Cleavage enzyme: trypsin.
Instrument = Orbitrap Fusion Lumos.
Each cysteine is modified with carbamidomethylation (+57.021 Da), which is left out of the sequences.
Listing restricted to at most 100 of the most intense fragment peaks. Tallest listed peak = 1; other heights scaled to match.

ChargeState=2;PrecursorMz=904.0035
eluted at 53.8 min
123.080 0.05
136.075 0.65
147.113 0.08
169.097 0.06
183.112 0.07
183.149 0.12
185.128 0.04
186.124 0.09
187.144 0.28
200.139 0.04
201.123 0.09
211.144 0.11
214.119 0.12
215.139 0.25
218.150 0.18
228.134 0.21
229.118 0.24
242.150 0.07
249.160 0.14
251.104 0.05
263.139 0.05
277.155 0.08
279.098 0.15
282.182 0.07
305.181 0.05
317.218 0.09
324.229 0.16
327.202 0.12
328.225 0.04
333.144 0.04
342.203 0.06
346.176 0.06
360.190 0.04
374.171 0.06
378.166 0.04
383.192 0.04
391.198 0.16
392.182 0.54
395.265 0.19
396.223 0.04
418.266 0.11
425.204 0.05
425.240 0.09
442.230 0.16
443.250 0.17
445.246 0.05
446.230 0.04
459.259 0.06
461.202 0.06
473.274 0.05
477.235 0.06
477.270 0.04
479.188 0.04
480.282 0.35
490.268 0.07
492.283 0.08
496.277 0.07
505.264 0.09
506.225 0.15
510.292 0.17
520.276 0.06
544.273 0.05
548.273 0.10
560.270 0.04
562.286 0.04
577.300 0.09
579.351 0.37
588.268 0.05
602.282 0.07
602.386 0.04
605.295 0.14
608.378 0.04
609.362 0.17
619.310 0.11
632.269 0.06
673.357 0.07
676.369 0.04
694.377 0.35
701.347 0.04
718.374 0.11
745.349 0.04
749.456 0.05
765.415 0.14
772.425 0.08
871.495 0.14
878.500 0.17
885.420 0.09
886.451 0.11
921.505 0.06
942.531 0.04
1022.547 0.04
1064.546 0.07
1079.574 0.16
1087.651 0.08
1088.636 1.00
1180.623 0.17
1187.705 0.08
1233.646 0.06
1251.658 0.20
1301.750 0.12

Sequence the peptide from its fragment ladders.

For the precursor at m/z 904.0035 in charge state 2+, the neutral mass is 1805.992 Da.

y ions, from the C-terminus, starting at water plus a proton (19.018):
y1 147.113: +128.095 = K
y2 218.150: +71.037 = A
y3 305.181: +87.031 = S
y4 418.266: +113.085 = L/I
y6 602.386: +184.120 = maybe A + L/I; order not shown
y7 749.456: +147.070 = F
y9 921.505: +172.049 = maybe D + G; order not shown
y10 1022.547: +101.042 = T
y11 1079.574: +57.027 = G
y12 1180.623: +101.049 = T
y13 1251.658: +71.035 = A
From the final y ion to the full peptide (MH+): 555.34 = a gap, left open

b-ion ladder, read starting at the N-terminus, from a single proton (1.007):
b2 215.139: +214.132 = maybe L/I + T; order not shown
b3 328.225: +113.086 = L/I
b4 443.250: +115.025 = D

b 443.250 plus y 1251.658 differs from the neutral mass plus two protons by 113.10 = L/I

So far the sequence reads [gap 214.132]LDLATGT[gap 172.049]F[gap 184.120]LSAK, with masses in place of the unread parts. Leu and Ile weigh the same, so both are written L.

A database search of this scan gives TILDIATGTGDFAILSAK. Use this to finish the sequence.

214.132: TI, 214.132 by calculation
172.049: GD, 172.048 by calculation
184.120: AI, 184.121 by calculation
The peptide's calculated mass is 1805.977 Da.

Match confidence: 0.90
Explained peaks: y1 = 147.113 | a2 = 187.144 | y2-H2O = 200.139 | y2-NH3 = 201.123 | b2 = 215.139 | y2 = 218.150 | y3 = 305.181 | b3 = 328.225 | y4 = 418.266 | b4-H2O = 425.240 | b4 = 443.250 | y6 = 602.386 | b6-H2O = 609.362 | y7 = 749.456 | y9 = 921.505 | y10 = 1022.547 | y11 = 1079.574 | y12 = 1180.623 | y13-H2O = 1233.646 | y13 = 1251.658